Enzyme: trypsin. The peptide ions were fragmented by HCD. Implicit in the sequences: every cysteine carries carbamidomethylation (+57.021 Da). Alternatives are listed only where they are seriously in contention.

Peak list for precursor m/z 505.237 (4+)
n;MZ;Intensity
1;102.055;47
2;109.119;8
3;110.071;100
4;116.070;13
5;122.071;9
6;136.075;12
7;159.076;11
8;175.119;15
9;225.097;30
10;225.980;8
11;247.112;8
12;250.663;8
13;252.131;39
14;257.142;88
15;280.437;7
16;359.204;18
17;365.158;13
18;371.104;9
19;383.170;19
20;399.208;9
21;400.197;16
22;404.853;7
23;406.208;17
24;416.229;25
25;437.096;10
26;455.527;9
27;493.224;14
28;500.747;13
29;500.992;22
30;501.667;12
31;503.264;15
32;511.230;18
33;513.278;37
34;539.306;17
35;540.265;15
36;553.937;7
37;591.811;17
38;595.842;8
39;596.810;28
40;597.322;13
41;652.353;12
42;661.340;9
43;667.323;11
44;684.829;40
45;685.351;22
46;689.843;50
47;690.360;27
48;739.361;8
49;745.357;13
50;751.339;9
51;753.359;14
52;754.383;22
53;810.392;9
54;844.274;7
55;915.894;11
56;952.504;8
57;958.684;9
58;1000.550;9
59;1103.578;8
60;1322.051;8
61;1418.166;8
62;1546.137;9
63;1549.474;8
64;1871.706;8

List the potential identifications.
HSASQEGQ[+0.9840]DTIRGHPGPSR (prob. 0.90)

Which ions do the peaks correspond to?
110.071  imm. H
257.142  y5^2
689.843  y13^2
102.055  imm. E
513.278  y5
225.097  b2
596.810  y11^2
416.229  y4
500.992  p-NH3^4
383.170  b4
359.204  y3
511.230  b5
539.306  y10^2
175.119  y1
493.224  b5-H2O
745.357  y14-H2O^2
500.747  p-H2O^4
365.158  b4-H2O
159.076  int SA
661.340  y12^2
247.112  b5-H2O^2

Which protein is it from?
Filaggrin (FLG, P20930), residues 2128 to 2146.

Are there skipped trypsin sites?
Missed after R12; count 1.

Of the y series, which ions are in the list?
y1, y3, y4, y5, y10, y11, y12 and y13.